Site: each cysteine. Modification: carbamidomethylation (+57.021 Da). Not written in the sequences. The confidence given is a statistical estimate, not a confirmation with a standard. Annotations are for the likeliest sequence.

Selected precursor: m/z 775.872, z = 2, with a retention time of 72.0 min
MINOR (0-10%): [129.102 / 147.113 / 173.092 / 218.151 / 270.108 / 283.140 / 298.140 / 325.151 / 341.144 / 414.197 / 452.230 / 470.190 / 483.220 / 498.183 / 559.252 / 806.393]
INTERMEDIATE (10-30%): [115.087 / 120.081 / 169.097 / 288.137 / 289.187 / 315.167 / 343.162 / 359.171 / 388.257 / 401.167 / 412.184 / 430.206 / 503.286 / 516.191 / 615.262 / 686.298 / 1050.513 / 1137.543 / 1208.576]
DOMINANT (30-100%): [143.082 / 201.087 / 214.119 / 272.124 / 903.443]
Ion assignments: 147.113 is y1+; 218.151 is y2+; 289.187 is y3+; 388.257 is y4+; 503.286 is y5+; 806.393 is y8+; 903.443 is y9+; 452.230 is y9++; 1050.513 is y10+; 1137.543 is y11+; 1208.576 is y12+; 143.082 is b2+; 214.119 is b3+; 343.162 is b4+; 414.197 is b5+; 129.102 is y1-H2O+; 325.151 is b4-H2O+; 483.220 is b6-H2O+; 115.087 is a2+; 315.167 is a4+; 173.092 is internal AE-CO; 201.087 is internal AE; 272.124 is internal AAE; 401.167 is internal PSTD; 516.191 is internal PSTDD; 615.262 is internal PSTDDV; 120.081 is immonium F
Sequence: AAAEASFPSTDDVAAK
P(correct): 99%
Modifications: none
Bonds covered: 12 of 15
Species: Caenorhabditis elegans
Neutral mass: 1549.729 Da
Peptide ends: one end was not made by the enzyme

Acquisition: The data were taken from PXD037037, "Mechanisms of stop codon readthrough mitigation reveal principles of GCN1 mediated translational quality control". Species listed for the study: Caenorhabditis elegans and Homo sapiens. Proteins were digested with trypsin. Spectra were recorded on Q Exactive HF using HCD fragmentation.